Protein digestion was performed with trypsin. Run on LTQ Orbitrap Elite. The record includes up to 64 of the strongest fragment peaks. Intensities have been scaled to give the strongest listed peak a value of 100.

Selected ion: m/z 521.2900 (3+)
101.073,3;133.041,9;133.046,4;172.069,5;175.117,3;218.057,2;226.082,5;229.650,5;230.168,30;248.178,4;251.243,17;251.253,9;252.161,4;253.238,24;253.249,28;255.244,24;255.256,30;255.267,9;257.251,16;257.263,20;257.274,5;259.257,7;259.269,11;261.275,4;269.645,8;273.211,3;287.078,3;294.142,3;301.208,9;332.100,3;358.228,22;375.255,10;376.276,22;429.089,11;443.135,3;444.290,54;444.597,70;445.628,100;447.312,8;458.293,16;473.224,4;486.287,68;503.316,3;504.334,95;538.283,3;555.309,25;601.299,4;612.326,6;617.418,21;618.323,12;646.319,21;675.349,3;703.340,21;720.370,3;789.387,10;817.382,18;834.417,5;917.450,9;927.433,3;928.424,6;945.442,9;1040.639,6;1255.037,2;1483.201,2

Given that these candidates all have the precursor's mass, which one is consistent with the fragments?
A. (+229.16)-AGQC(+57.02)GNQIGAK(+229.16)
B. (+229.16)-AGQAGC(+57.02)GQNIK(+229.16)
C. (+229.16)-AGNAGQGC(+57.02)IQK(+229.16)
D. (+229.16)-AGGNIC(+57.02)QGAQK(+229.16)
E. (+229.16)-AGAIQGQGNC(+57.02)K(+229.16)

A, that is, (+229.16)-AGQC(+57.02)GNQIGAK(+229.16). Count of matched b and y ions: 11 for A, 4 for B, 6 for C, 4 for D and 3 for E.

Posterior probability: 99%
Ion assignments: {"376.28": "y1", "447.31": "y2", "504.33": "y3", "617.42": "y4", "301.21": "b1", "358.23": "b2", "486.29": "b3", "646.32": "b4", "703.34": "b5", "817.38": "b6", "945.44": "b7", "927.43": "b7-H2O", "273.21": "a1", "458.29": "a3", "618.32": "a4", "675.35": "a5", "789.39": "a6", "917.45": "a7", "332.10": "int. C(+57.02)GN", "230.17": "whole tag"}